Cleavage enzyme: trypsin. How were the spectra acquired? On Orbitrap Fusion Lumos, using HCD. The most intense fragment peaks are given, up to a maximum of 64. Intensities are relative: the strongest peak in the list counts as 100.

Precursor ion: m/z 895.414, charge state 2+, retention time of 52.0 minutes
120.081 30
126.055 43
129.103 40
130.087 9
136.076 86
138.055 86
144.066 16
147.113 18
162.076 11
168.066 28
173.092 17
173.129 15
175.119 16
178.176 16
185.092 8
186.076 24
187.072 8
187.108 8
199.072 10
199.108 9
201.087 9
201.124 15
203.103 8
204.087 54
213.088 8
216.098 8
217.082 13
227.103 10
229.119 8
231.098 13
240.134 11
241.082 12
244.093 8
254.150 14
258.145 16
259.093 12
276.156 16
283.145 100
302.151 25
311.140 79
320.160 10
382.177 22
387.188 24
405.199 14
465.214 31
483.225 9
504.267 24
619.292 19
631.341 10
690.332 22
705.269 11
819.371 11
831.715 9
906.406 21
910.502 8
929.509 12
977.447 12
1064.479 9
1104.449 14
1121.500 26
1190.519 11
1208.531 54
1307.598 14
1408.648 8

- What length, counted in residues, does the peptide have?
  Number of residues: 17.

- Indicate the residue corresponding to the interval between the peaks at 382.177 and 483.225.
  Here the gap is 101.048, a match for threonine (T) with its residue mass of 101.048.

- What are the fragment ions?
  147.113 → y1+ +K
276.156 → y2+ +E
405.199 → y3+ +E
504.267 → y4+ +V
619.292 → y5+ +N[+0.9840]
690.332 → y6+ +A
819.371 → y7+ +E
906.406 → y8+ +S
977.447 → y9+ +A
1064.479 → y10+ +S
1121.500 → y11+ +G
1208.531 → y12+ +S
1307.598 → y13+ +V
1408.648 → y14+ +T
311.140 → b2+ +YF
382.177 → b3+ +A
483.225 → b4+ +T
129.103 → y1-H2O+
130.087 → y1-NH3+
258.145 → y2-H2O+
387.188 → y3-H2O+
1190.519 → y12-H2O+
465.214 → b4-H2O+
283.145 → a2+
173.092 → int. AT
173.129 → int. TV-CO
187.072 → int. AN[+0.9840]
187.108 → int. VS
199.072 → int. SE-H2O
201.087 → int. EA
201.124 → int. TV
216.098 → int. GSA
217.082 → int. SE
229.119 → int. VE
231.098 → int. EE-CO
241.082 → int. EE-H2O
259.093 → int. EE
302.151 → int. FAT-H2O
320.160 → int. FAT
120.081 → imm(F)
136.076 → imm(Y)

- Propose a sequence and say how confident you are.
  YFATVSGSASEAN[+0.9840]VEEK
P(correct): 99%
Not ruled out: none close

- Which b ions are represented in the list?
  b2, b3 and b4.

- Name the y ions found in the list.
  y1, y2, y3, y4, y5, y6, y7, y8, y9, y10, y11, y12, y13 and y14.

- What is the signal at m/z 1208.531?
  mz=1208.531; ion=y12+; description=the last 12 residues (SGSASEANVEEK), charge 1+

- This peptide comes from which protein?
  Unconventional myosin-Va (MYO5A, Q02440, Gallus gallus), residues 179 to 195 (shared; other genes: 3).